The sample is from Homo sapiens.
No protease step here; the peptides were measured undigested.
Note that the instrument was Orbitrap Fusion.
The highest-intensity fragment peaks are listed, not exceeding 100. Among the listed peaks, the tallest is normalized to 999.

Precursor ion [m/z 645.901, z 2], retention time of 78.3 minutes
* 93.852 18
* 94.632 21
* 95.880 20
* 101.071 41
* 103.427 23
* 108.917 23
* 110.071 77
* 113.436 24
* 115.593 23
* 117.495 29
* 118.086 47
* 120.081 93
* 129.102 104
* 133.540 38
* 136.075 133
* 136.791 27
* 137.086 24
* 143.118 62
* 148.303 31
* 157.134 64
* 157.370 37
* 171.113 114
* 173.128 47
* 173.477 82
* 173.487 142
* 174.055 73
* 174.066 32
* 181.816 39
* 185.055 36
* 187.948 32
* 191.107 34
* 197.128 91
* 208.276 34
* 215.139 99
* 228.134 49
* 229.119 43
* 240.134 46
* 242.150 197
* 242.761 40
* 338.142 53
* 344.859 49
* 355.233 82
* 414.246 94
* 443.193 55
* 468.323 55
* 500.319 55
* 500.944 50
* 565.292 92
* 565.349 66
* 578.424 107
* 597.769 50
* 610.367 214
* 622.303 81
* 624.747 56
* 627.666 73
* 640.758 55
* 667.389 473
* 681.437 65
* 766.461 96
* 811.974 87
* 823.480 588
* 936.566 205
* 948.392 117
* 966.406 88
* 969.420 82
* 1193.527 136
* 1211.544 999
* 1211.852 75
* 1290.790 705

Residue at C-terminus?
The residue is alanine (A).

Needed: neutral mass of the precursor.
1289.787 Da, from (m/z − 1.00728) × 2.

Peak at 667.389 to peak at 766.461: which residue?
The match is valine (V): gap 99.072, residue mass 99.068.

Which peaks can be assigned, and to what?
414.246: y4, 610.367: y6, 667.389: y7, 766.461: y8, 823.480: y9, 936.566: y10, 171.113: b2, 242.150: b3, 355.233: b4, 468.323: b5, 681.437: b8, 143.118: a2, 1290.790: precursor

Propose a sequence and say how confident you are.
1) GLALLGVGPVPARA (99%)

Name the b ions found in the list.
b2, b3, b4, b5 and b8.

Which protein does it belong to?
T-cell immunomodulatory protein (ITFG1, Q8TB96), residues 20 to 33.